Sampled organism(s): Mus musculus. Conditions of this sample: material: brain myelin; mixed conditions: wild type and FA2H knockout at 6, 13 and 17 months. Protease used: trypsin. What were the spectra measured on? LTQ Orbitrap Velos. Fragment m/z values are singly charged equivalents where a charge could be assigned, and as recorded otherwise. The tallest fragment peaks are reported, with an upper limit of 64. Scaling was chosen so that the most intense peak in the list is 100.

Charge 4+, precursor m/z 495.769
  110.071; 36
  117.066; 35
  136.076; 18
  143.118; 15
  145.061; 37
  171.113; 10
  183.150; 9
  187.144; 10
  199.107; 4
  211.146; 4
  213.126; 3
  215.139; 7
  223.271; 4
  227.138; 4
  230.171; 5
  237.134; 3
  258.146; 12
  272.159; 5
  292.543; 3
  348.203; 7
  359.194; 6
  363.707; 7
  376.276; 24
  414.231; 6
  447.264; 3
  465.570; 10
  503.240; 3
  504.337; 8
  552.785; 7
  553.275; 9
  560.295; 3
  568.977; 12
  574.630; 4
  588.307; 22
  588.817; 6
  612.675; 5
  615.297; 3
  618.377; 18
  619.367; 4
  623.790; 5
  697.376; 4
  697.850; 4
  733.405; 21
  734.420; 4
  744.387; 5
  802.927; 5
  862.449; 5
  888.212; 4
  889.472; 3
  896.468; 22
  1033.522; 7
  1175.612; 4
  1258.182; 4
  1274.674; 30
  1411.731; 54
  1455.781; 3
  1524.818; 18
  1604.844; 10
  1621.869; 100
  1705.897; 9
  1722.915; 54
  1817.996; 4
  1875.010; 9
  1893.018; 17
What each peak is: 376.276 [y1]; 504.337 [y2]; 618.377 [y3]; 733.405 [y4]; 896.468 [y5]; 1033.522 [y6]; 552.785 [y7++]; 1175.612 [y8]; 588.307 [y8++]; 1274.674 [y9]; 1411.731 [y10]; 1524.818 [y11]; 1621.869 [y12]; 1722.915 [y13]; 612.675 [y14+++]; 1893.018 [y15]; 145.061 [b2]; 258.146 [b3]; 359.194 [b4]; 697.850 [y10-NH3++]; 1604.844 [y12-NH3]; 802.927 [y12-NH3++]; 1705.897 [y13-NH3]; 1817.996 [y14-H2O]; 1875.010 [y15-H2O]; 117.066 [a2]; 143.118 [internal GL-CO]; 171.113 [internal GL]; 183.150 [internal PL-CO]; 187.144 [internal LT-CO]; 199.107 [internal TP]; 211.146 [internal PL]; 215.139 [internal LT]; 237.134 [internal HV]; 272.159 [internal GLT]; 348.203 [internal PLH]; 110.071 [immonium H]; 136.076 [immonium Y]; 230.171 [whole tag]
Putative peptide: SGLTPLHVAAHYDNQK[+229.1629] (firm, 99%)
PTMs: a TMT 6/10/11-plex tag on K16
Theoretical neutral mass: 1979.0428 Da
Share of listed intensity explained: 85%
Backbone bonds with an ion: 15 of 15
Observed mass: 1979.047 Da
Order taken from the database: none